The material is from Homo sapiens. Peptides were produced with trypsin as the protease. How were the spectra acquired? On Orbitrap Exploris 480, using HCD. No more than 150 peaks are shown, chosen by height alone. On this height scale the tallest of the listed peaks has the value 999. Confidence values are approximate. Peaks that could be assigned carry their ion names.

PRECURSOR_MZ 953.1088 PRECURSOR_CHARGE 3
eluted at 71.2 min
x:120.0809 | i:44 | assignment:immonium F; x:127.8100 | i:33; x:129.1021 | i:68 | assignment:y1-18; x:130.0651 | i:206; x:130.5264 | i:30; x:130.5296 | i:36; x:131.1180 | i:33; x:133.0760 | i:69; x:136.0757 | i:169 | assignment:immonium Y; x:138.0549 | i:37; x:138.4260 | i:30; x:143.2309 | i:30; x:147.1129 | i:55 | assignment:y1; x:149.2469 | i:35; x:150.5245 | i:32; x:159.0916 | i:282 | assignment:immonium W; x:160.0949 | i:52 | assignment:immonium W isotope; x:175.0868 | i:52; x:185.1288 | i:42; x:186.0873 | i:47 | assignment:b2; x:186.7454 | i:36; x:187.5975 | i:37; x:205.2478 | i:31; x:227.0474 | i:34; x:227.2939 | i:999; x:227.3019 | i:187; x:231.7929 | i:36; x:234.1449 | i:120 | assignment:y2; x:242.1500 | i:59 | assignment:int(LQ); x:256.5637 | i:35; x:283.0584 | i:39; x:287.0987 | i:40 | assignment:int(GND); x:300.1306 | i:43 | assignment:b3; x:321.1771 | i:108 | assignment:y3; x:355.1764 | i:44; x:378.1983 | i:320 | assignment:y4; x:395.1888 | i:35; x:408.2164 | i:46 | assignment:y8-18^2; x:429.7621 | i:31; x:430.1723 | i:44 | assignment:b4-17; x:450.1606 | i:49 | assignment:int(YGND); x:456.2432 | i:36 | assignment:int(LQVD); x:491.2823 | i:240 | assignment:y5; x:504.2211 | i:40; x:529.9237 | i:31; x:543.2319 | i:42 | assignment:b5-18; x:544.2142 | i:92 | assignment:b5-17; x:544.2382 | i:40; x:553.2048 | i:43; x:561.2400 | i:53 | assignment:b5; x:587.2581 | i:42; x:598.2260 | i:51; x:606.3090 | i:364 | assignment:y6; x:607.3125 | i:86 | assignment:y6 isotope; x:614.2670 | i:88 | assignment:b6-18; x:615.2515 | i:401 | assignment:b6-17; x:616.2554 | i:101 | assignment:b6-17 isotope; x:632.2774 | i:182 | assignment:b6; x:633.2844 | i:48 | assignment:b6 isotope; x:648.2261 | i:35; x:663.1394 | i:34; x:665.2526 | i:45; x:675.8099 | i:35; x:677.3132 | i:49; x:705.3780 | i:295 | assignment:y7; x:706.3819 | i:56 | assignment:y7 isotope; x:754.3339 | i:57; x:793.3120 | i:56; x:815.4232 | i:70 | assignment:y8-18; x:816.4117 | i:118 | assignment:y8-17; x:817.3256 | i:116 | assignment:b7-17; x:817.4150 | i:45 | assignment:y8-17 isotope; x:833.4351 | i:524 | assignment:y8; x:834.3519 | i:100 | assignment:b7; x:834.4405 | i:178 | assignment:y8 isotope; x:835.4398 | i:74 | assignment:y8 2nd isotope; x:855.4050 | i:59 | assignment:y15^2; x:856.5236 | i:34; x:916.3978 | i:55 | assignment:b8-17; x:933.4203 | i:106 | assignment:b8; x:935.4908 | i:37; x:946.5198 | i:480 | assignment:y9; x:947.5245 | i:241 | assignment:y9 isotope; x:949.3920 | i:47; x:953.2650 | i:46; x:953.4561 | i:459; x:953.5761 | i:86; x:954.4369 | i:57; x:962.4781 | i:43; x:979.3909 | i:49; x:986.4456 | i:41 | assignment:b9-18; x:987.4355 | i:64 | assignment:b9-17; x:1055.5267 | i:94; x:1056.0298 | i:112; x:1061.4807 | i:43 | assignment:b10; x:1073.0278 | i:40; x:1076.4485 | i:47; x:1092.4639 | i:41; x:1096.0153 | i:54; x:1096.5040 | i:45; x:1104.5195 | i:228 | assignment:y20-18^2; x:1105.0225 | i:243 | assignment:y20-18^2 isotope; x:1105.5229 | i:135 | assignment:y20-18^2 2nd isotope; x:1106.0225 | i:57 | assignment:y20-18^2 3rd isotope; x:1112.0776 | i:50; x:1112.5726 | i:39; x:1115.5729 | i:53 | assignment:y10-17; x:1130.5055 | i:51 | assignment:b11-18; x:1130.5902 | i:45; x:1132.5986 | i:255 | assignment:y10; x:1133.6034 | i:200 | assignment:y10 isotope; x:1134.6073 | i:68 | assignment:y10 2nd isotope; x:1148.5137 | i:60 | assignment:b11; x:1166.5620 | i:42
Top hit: QGNFNAW(ox)VAGSYGNDQWLQVDLGSSK
Posterior probability: 0.90
Error: -2.0 ppm | Share of listed intensity explained: 63% | Protein: Lactadherin (MFGE8, Q08431) | Protein's organism: Homo sapiens | Measured neutral mass: 2856.305 Da